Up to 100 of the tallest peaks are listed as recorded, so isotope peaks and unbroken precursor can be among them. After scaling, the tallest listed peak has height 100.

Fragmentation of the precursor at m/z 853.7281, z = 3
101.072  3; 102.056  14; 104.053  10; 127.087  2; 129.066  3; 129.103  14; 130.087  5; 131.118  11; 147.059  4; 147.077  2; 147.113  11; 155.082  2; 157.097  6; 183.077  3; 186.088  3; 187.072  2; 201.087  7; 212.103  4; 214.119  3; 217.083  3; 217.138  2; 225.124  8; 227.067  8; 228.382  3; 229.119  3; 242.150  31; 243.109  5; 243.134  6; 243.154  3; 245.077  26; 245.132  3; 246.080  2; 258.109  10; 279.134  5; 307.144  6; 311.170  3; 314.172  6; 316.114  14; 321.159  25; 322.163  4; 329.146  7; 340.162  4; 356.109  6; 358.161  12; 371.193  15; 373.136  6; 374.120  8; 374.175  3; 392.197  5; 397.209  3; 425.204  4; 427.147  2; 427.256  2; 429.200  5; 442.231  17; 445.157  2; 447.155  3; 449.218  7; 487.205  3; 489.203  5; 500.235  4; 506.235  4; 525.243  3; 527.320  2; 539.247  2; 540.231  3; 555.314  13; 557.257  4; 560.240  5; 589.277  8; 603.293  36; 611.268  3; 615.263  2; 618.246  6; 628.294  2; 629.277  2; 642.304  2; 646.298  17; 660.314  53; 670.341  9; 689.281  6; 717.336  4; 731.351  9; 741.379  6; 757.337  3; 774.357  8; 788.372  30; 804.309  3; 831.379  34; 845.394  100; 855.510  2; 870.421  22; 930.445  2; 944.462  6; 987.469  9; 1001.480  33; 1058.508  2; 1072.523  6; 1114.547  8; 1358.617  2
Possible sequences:
  LQEALDAEMLEDEAGVGGAGPGGAC[Propionamide]K: 90%
Calculated monoisotopic mass: 2558.1629 Da | Bonds covered: 21 of 25
What each peak is: 101.072 imm(Q) | 102.056 imm(E) | 104.053 imm(M) | 127.087 int(GP-CO) | 129.066 int(AG) | 129.103 y1-H2O | 130.087 y1-NH3 | 147.113 y1 | 155.082 int(GP) | 157.097 int(GV) | 183.077 int(EA-H2O) | 186.088 int(GGA) | 187.072 int(DA) | 201.087 int(EA) | 212.103 int(GPG) | 214.119 int(GVG) | 217.083 int(ED-CO) | 217.138 int(ML-CO) | 225.124 b2-NH3 | 227.067 int(ED-H2O) | 229.119 int(LD) | 242.150 b2 | 243.109 int(GGAG) | 243.134 int(LE) | 243.154 b2 iso1 | 245.077 int(ED) | 245.132 int(ML) | 246.080 int(ED) iso1 | 258.109 int(QE) | 314.172 int(EAL) | 316.114 int(DAE) | 321.159 y2 | 322.163 y2 iso1 | 329.146 int(QEA) | 356.109 int(EDE-H2O) | 358.161 int(LED) | 371.193 b3 | 373.136 int(DEAG) | 374.120 int(EDE) | 374.175 int(EML) | 392.197 y3 | 425.204 b4-NH3 | 429.200 int(EALD) | 442.231 b4 | 445.157 int(EDEA) | 447.155 int(DAEM) | 449.218 y4 | 487.205 int(LEDE) | 489.203 int(MLED) | 506.235 y5 | 527.320 a5 | 555.314 b5 | 603.293 y6 | 660.314 y7 | 670.341 b6 | 731.351 y8 | 741.379 b7 | 788.372 y9 | 845.394 y10 | 870.421 b8 | 944.462 y11 | 1072.523 y13 | 1114.547 b10 | 1358.617 b12

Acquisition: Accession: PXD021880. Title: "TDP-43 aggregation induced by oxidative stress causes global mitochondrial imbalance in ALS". This one is from Mus musculus. Peptides were generated by digestion with trypsin. These spectra were measured on Q Exactive HF. Fragment m/z values are singly charged equivalents where a charge could be assigned, and as recorded otherwise.